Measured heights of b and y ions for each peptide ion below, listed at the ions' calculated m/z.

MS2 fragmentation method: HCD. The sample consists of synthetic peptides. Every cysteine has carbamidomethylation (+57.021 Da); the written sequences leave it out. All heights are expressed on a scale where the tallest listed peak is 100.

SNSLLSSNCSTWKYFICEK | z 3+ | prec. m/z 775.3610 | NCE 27
- "147.113","9" <y_1>
- "202.082","40" <b_2>
- "276.155","6" <y_2>
- "289.114","30" <b_3>
- "402.198","10" <b_4>
- "436.186","17" <y_3>
- "515.282","5" <b_5>
- "549.270","8" <y_4>
- "696.339","13" <y_5>
- "818.368","14" <y_12^2+>
- "859.402","16" <y_6>
- "861.884","23" <y_13^2+>
- "888.406","4" <b_15^2+>
- "905.400","100" <y_14^2+>
- "961.942","58" <y_15^2+>
- "963.420","22" <b_9>
- "987.497","11" <y_7>
- "1018.484","20" <y_16^2+>
- "1062.000","18" <y_17^2+>
- "1173.576","7" <y_8>
- "1361.656","6" <y_10>

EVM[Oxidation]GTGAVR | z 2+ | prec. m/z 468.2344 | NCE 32
- "175.119","20" <y_1>
- "229.118","6" <b_2>
- "274.187","7" <y_2>
- "345.224","5" <y_3>
- "402.246","43" <y_4>
- "503.294","18" <y_5>
- "560.315","100" <y_6>
- "707.350","29" <y_7>

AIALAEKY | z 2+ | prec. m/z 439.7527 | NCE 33
- "182.081","34" <y_1>
- "185.128","100" <b_2>
- "256.166","56" <b_3>
- "310.176","63" <y_2>
- "369.250","2" <b_4>
- "439.219","24" <y_3>
- "510.256","41" <y_4>
- "623.340","20" <y_5>
- "694.377","63" <y_6>
- "697.424","2" <b_7>

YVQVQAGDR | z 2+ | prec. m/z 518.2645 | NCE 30
- "175.119","8" <y_1>
- "263.139","27" <b_2>
- "347.167","12" <y_3>
- "387.199","8" <y_7^2+>
- "391.198","32" <b_3>
- "418.204","28" <y_4>
- "490.266","6" <b_4>
- "546.263","46" <y_5>
- "645.331","55" <y_6>
- "773.390","100" <y_7>
- "872.458","7" <y_8>

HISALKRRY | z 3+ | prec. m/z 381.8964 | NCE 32
- "182.081","2" <y_1>
- "251.150","16" <b_2>
- "338.182","8" <y_2>
- "368.235","3" <y_5^2+>
- "403.753","6" <y_6^2+>
- "409.219","7" <b_4>
- "447.269","84" <y_7^2+>
- "503.811","100" <y_8^2+>
- "893.532","2" <y_7>

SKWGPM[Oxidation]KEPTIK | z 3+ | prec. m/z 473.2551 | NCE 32
- "147.113","67" <y_1>
- "216.134","53" <b_2>
- "229.652","4" <y_4^2+>
- "260.197","29" <y_2>
- "278.648","3" <b_5^2+>
- "358.221","5" <y_6^2+>
- "361.245","6" <y_3>
- "402.214","18" <b_3>
- "431.739","4" <y_7^2+>
- "458.297","75" <y_4>
- "459.235","11" <b_4>
- "480.265","56" <y_8^2+>
- "508.776","56" <y_9^2+>
- "529.260","3" <b_9^2+>
- "579.784","13" <b_10^2+>
- "587.340","25" <y_5>
- "601.816","100" <y_10^2+>
- "636.326","5" <b_11^2+>
- "665.863","8" <y_11^2+>
- "703.323","3" <b_6>
- "715.435","31" <y_6>
- "831.418","3" <b_7>
- "862.470","6" <y_7>
- "959.523","4" <y_8>
- "1016.544","7" <y_9>
- "1057.514","2" <b_9>
- "1158.561","2" <b_10>

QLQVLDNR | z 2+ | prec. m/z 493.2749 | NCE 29
- "175.119","6" <y_1>
- "242.150","22" <b_2>
- "259.140","5" <y_4^2+>
- "289.162","100" <y_2>
- "370.208","12" <b_3>
- "372.704","3" <y_6^2+>
- "404.189","46" <y_3>
- "469.277","3" <b_4>
- "517.273","94" <y_4>
- "616.341","86" <y_5>
- "744.400","89" <y_6>
- "857.484","9" <y_7>

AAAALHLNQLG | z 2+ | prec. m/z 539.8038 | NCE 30
- "143.081","46" <b_2>
- "189.123","32" <y_2>
- "214.119","21" <b_3>
- "285.156","10" <b_4>
- "317.182","2" <y_3>
- "381.716","10" <b_8^2+>
- "398.240","4" <b_5>
- "445.746","37" <b_9^2+>
- "502.288","4" <b_10^2+>
- "535.299","11" <b_6>
- "648.383","12" <b_7>
- "681.368","5" <y_6>
- "762.426","32" <b_8>
- "794.452","5" <y_7>
- "865.489","7" <y_8>
- "890.484","100" <b_9>
- "936.526","12" <y_9>

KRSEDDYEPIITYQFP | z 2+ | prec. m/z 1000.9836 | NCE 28
- "116.071","18" <y_1>
- "263.139","45" <y_2>
- "391.198","6" <y_3>
- "616.305","13" <b_5>
- "617.291","22" <b_10^2+>
- "673.833","28" <b_11^2+>
- "724.357","47" <b_12^2+>
- "731.332","11" <b_6>
- "805.888","21" <b_13^2+>
- "869.918","86" <b_14^2+>
- "943.452","100" <b_15^2+>
- "978.529","7" <y_8>
- "1023.438","40" <b_8>
- "1233.575","17" <b_10>
- "1346.659","26" <b_11>

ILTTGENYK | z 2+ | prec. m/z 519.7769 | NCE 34
- "147.113","5" <y_1>
- "227.175","38" <b_2>
- "310.176","10" <y_2>
- "328.223","4" <b_3>
- "356.169","2" <y_6^2+>
- "424.219","17" <y_3>
- "553.262","4" <y_4>
- "610.283","30" <y_5>
- "711.331","31" <y_6>
- "812.378","100" <y_7>
- "925.463","19" <y_8>

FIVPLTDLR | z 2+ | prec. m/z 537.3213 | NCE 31
- "175.119","2" <y_1>
- "261.160","70" <b_2>
- "288.203","21" <y_2>
- "357.711","30" <y_6^2+>
- "360.228","5" <b_3>
- "407.245","6" <y_7^2+>
- "504.278","7" <y_4>
- "617.362","8" <y_5>
- "714.414","100" <y_6>
- "813.483","29" <y_7>
- "926.567","1" <y_8>

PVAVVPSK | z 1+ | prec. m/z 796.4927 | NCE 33
- "147.113","4" <y_1>
- "197.128","18" <b_2>
- "234.145","6" <y_2>
- "268.166","57" <b_3>
- "331.198","55" <y_3>
- "367.234","100" <b_4>
- "430.266","17" <y_4>
- "466.302","26" <b_5>
- "529.334","3" <y_5>
- "563.355","2" <b_6>
- "600.372","3" <y_6>